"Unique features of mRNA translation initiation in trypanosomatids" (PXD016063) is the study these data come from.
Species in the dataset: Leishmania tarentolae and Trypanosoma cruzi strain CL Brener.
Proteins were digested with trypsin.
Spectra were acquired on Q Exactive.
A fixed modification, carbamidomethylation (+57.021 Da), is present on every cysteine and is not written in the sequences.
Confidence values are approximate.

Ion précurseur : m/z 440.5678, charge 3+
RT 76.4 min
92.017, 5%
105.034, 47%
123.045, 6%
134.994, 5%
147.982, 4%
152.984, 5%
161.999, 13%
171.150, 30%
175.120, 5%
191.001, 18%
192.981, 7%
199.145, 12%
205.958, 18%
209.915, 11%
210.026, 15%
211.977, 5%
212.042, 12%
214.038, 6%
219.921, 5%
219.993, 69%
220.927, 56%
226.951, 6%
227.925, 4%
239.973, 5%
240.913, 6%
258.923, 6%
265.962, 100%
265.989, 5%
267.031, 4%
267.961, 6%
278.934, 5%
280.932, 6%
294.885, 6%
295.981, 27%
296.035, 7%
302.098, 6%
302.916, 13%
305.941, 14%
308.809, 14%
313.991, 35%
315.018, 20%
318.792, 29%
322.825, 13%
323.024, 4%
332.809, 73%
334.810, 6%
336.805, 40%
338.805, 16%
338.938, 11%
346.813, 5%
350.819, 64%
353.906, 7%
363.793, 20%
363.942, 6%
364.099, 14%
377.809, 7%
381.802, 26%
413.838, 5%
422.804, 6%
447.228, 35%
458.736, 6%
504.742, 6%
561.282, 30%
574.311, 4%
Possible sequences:
  VVLDMGNPYRR, strong, 90%
Calculated monoisotopic mass: 1318.6816 Da; Backbone bonds with an ion: 4 of 10; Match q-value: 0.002; Precursor neutral mass: 1318.682 Da; Order not shown by the fragments: M5-R10
Peak assignments: 171.150 is a(2); 175.120 is y(1); 199.145 is b(2); 447.228 is y(7)++; 504.742 is y(8)++; 561.282 is y(9)++; 574.311 is y(4)-NH3